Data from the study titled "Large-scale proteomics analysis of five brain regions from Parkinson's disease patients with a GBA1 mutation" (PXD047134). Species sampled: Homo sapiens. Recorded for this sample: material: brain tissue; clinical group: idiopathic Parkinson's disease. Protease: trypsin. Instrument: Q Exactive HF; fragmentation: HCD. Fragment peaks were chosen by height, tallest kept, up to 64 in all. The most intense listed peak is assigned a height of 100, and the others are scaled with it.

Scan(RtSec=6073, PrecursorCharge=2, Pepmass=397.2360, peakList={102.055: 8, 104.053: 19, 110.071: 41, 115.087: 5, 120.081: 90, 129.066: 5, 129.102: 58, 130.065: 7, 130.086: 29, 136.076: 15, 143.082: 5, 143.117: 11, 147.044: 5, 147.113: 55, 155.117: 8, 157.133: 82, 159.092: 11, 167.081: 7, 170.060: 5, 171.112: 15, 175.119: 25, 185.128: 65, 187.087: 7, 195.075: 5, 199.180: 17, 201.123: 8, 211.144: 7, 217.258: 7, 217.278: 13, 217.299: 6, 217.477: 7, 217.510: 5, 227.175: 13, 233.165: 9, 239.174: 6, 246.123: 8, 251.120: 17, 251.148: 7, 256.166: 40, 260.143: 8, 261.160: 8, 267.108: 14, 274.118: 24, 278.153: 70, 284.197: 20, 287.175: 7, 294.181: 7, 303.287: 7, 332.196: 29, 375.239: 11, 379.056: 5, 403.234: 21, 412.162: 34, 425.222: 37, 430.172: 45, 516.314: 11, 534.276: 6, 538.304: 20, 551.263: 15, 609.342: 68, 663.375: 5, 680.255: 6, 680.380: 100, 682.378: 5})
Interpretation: IAALFMK (firm)
Mods: none; Formula: C38H64N8O8S; Monoisotopic mass: 792.4568 Da; Intensity explained: 62%; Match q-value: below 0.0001; Protein: Small G protein signaling modulator 1 (SGSM1, Q2NKQ1)
Fragment ions:
imm M: 104.053
internal AA-CO: 115.087
imm F: 120.081
y1-H2O: 129.102
y1-NH3: 130.086
internal AA: 143.082
y1: 147.113
a2: 157.133
b2: 185.128
internal LF-CO: 233.165
b3: 256.166
y2-H2O: 260.143
internal LF: 261.160
y2: 278.153
internal ALF: 332.196
internal AALF: 403.234
y3: 425.222
b5: 516.314
y4: 538.304
y5: 609.342
y6: 680.380